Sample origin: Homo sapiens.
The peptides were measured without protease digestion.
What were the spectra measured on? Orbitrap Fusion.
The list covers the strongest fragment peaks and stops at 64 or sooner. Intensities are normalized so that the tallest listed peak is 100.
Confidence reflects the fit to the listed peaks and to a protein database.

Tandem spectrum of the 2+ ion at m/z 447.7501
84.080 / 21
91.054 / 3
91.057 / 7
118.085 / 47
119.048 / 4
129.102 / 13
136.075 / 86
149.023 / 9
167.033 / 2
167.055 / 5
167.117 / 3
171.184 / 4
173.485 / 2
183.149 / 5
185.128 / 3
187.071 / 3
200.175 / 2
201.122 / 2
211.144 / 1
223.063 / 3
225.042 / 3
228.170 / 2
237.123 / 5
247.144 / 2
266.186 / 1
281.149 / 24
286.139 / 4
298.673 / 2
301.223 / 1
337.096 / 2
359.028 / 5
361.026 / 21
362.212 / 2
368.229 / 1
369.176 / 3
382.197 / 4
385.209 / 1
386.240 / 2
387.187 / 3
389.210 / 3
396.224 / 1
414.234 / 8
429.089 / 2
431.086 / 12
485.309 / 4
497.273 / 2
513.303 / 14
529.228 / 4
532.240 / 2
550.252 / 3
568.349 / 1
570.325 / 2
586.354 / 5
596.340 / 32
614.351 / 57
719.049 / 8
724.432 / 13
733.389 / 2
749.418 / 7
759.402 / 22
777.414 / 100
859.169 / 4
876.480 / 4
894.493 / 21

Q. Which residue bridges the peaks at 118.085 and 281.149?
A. The gap is 163.064, which matches tyrosine (Y), residue mass 163.063.

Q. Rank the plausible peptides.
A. KVGEVTYV
Certainty: 99%
Other contenders: n/a

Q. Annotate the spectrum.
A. 84.080 Imm-K-NH3, 118.085 y1, 136.075 Imm-Y, 187.071 internal-GE, 200.175 a2, 201.122 internal-VT, 211.144 b2-NH3, 228.170 b2, 281.149 y2, 286.139 internal-VGE, 298.673 b6-H2O^2, 382.197 y3, 385.209 internal-VGEV, 386.240 a4, 387.187 internal-GEVT, 389.210 b7^2, 396.224 b4-H2O, 414.234 b4, 485.309 a5, 513.303 b5, 586.354 a6, 596.340 b6-H2O, 614.351 b6, 749.418 a7, 759.402 b7-H2O, 777.414 b7, 894.493 parent

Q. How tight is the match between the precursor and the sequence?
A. Error -0.2 ppm vs. calculated m/z 447.7502.

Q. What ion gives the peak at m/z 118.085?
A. m/z 118.085 is labelled y1, which refers to the last residue (V), charge 1+.

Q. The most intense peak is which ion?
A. At m/z 777.414 the ion is b7, which denotes the first 7 residues (KVGEVTY), charge 1+.